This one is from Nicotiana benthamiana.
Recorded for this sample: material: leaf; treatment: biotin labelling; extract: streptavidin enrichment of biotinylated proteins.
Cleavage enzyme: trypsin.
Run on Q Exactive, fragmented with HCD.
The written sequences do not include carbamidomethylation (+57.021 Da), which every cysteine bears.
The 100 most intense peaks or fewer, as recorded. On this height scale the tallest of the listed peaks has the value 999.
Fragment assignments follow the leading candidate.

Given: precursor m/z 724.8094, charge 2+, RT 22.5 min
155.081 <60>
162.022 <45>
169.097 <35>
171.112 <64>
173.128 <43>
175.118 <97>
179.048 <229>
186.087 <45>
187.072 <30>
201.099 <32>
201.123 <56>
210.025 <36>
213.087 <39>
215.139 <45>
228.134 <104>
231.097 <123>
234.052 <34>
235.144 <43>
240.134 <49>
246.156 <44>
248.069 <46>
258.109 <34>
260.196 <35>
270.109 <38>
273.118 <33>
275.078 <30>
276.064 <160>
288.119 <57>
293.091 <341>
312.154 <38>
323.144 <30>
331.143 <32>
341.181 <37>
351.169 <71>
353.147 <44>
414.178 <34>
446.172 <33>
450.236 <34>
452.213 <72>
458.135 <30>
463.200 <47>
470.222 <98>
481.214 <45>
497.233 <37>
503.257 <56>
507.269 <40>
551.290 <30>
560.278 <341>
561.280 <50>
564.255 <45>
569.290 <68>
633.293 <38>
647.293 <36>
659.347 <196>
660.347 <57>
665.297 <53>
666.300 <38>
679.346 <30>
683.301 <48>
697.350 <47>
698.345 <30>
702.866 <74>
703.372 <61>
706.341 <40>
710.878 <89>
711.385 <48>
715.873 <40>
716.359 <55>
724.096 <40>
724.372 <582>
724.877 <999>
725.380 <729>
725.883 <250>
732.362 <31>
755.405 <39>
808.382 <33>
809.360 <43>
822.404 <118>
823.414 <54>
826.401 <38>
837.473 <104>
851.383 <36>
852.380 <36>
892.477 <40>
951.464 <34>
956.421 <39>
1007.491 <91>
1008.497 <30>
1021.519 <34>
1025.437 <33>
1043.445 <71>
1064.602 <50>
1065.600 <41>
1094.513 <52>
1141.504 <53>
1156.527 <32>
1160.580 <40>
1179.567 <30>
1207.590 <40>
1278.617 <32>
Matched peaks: [(293.091, "y(2)"), (179.048, "y(1)"), (276.064, "y(2)-NH3"), (470.222, "b(5)"), (452.213, "b(5)-H2O"), (1043.445, "b(10)"), (569.290, "b(6)"), (201.123, "b(2)"), (240.134, "b(3)-H2O"), (697.350, "b(7)"), (463.200, "y(4)"), (173.128, "a(2)"), (809.360, "b(8)-NH3"), (270.109, "int(GPD)"), (312.154, "int(PDV)"), (826.401, "b(8)"), (1025.437, "b(10)-H2O"), (446.172, "y(4)-NH3"), (808.382, "b(8)-H2O"), (1156.527, "b(11)"), (331.143, "int(CGI)"), (275.078, "y(2)-H2O"), (679.346, "b(7)-H2O")]
Proposed peptide: VTGPDVQECGINC (almost certain, 99%)
Modifications: only the fixed ones | Molecular formula: C57H93N17O23S2 | Mass error: -2.0 ppm | Share of listed intensity explained: 20% | Order taken from the database: V1-T2, G3-D5